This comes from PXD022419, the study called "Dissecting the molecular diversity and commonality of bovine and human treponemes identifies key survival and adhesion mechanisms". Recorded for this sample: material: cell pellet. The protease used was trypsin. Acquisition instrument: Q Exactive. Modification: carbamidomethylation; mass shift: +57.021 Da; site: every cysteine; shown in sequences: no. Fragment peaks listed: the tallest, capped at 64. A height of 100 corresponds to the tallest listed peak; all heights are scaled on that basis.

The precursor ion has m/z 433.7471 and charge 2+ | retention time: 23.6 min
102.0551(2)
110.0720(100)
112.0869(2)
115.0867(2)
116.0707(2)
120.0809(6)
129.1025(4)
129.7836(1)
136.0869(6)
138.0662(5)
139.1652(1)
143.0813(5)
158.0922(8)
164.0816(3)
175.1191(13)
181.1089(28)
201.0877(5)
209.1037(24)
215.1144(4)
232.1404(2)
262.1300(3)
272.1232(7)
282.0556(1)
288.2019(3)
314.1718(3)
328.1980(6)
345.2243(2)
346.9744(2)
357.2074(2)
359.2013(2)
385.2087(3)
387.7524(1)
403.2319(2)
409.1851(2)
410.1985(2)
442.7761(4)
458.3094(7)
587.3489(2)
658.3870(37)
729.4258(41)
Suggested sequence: HAAEILGR
Conf.: 99%
PTMs: none | Calculated monoisotopic mass: 865.4770 Da | Mass error: +3.1 ppm | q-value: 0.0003 | Observed mass: 865.480 Da | Residues the ladder does not order: none
Peak identities:
175.12  y1+
232.14  y2+
345.22  y3+
458.31  y4+
587.35  y5+
658.39  y6+
729.43  y7+
209.10  b2+
409.19  b4+
158.09  y1-NH3+
215.11  y2-NH3+
328.20  y3-NH3+
262.13  b3-H2O+
181.11  a2+
115.09  int(AA-CO)
143.08  int(AA)
201.09  int(AE)
272.12  int(AAE)
314.17  int(AEI)
385.21  int(AAEI)
102.06  imm(E)
110.07  imm(H)
112.09  imm(R-NH3)